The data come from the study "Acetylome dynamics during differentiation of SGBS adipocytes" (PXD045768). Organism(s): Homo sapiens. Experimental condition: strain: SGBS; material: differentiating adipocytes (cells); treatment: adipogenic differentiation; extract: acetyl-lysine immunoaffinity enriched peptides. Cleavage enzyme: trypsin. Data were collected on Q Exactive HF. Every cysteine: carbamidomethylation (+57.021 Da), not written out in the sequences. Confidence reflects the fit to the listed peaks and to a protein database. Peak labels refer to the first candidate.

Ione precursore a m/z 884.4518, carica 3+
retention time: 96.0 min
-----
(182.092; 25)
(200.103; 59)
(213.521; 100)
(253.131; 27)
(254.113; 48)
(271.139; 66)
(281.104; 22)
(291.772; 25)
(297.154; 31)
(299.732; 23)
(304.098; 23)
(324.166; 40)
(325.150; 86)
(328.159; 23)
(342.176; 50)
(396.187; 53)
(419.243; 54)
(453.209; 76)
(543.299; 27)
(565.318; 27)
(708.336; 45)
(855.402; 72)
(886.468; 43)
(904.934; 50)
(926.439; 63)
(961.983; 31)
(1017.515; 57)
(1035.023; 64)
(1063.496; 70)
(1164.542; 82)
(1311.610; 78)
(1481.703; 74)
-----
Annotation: 325.15 b(4)-NH3+, 1164.54 y(10)+, 1311.61 y(11)+, 453.21 b(6)-NH3+, 1481.70 y(12)+, 855.40 y(7)+, 1063.50 y(9)+, 271.14 b(3)+, 1035.02 y(17)++, 926.44 y(8)+, 200.10 b(2)+, 419.24 y(3)+, 396.19 b(5)-NH3+, 342.18 b(4)+, 904.93 y(15)++, 254.11 b(3)-NH3+, 708.34 y(6)+, 324.17 b(4)-H2O+, 253.13 b(3)-H2O+, 182.09 b(2)-H2O+, 328.16 internal NNV
Ranked matches:
#1 QAAAAGIFLNNVK(+42.01)FTHAFSSDLMR: 0.99
Modifications: acetylation on K13
Calculated mass: 2650.3326 Da
Error: +0.4 ppm
Bonds covered: 13 of 23
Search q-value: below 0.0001
Protein's organism: Homo sapiens